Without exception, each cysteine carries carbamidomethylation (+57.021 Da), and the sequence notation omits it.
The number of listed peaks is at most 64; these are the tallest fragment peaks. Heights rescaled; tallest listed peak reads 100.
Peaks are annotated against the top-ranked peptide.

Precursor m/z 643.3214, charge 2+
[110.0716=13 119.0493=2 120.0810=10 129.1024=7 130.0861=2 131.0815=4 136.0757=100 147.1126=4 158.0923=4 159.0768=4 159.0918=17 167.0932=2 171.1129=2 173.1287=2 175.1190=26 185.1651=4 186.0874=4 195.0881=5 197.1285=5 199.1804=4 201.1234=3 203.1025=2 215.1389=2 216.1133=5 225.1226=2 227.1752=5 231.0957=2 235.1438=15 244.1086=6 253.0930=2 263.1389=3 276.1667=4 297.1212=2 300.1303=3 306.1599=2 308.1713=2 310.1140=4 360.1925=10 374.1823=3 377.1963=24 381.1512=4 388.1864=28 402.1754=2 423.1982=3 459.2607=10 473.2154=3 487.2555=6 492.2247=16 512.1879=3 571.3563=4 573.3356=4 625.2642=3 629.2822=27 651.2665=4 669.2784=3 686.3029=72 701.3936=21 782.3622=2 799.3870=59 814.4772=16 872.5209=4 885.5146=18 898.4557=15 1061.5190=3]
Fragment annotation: 175.12 [y1], 306.16 [y2], 377.20 [y3], 492.22 [y4], 629.28 [y5], 686.30 [y6], 799.39 [y7], 898.46 [y8], 1061.52 [y9], 225.12 [b2], 388.19 [b3], 487.26 [b4], 158.09 [y1-NH3], 669.28 [y6-NH3], 782.36 [y7-NH3], 197.13 [a2], 360.19 [a3], 459.26 [a4], 167.09 [internal GH-CO], 171.11 [internal LG], 195.09 [internal GH], 235.14 [internal YV-CO], 253.09 [internal HD], 263.14 [internal YV], 308.17 [internal LGH], 310.11 [internal GHD], 381.15 [internal GHDA], 423.20 [internal LGHD], 110.07 [immonium H], 136.08 [immonium Y]
ID: (pyro)-QLYVLGHDAMR, 0.99
PTMs: cyclisation to pyroglutamate on the N-terminus
Formula: C57H88N16O16S
Intensity explained: 72%
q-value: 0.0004
Precursor neutral mass: 1284.628 Da
Order not shown by the fragments: Q1-L2

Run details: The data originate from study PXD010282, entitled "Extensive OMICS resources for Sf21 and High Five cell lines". Species in the dataset: Spodoptera frugiperda and Trichoplusia ni. The sample: strain: Sf21; material: cells; extract: tryptic peptides, high pH reversed-phase prefractionated; method: MaxQuant Andromeda peak list, HCD FTMS. The proteins had been digested by trypsin. Note that fragments of known charge are reported as if singly charged.